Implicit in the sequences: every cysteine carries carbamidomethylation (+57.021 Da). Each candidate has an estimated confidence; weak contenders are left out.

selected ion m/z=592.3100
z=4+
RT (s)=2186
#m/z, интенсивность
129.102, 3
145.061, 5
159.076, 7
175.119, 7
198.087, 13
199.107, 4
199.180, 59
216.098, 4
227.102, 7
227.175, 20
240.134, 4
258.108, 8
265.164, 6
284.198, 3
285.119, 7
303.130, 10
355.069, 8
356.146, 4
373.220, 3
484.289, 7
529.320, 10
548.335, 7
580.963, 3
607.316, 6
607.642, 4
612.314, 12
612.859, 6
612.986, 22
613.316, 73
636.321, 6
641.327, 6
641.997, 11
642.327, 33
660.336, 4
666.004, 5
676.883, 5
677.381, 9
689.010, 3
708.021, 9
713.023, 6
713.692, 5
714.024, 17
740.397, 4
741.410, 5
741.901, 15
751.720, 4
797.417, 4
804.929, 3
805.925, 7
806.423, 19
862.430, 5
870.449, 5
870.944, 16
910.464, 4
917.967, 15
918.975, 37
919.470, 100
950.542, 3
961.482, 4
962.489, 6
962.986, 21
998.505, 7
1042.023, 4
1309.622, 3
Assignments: 145.061 (int. GS); 159.076 (int. SA); 175.119 (y1); 198.087 (int. GSA-H2O); 199.107 (int. PT); 199.180 (a2); 216.098 (int. GSA); 227.102 (int. PE); 227.175 (b2); 265.164 (y4^2); 284.198 (b3); 303.130 (int. GSAS); 356.146 (int. PEE); 373.220 (y3); 484.289 (y8^2); 529.320 (y4); 548.335 (y9^2); 580.963 (y14^3); 612.859 (y10^2); 613.316 (y15^3); 642.327 (y16^3); 666.004 (y17^3); 677.381 (y11^2); 714.024 (y19^3); 741.901 (y12^2); 751.720 (y20^3); 797.417 (y13-H2O^2); 806.423 (y13^2); 862.430 (y14-NH3^2); 870.944 (y14^2); 950.542 (y8-NH3); 962.986 (y16^2); 998.505 (y17^2); 1042.023 (y18^2)
Likeliest peptide: ILGSASPEEEQ(+0.98)EKPILDRPTR
How sure: 0.99
Mods: deamidation on Q11
Chemical formula: C101H168N28O37
Calculated monoisotopic mass: 2365.2125 Da
Explained intensity: 57%
Bond coverage: 16 of 20
Protein match: SUZ RNA-binding domain-containing (SZRD1, Q7Z422)
Location: 102-122
Species: Homo sapiens
Measured neutral mass: 2365.211 Da

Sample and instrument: organism=Homo sapiens. Protein digestion was performed with trypsin. Fragmentation type: HCD.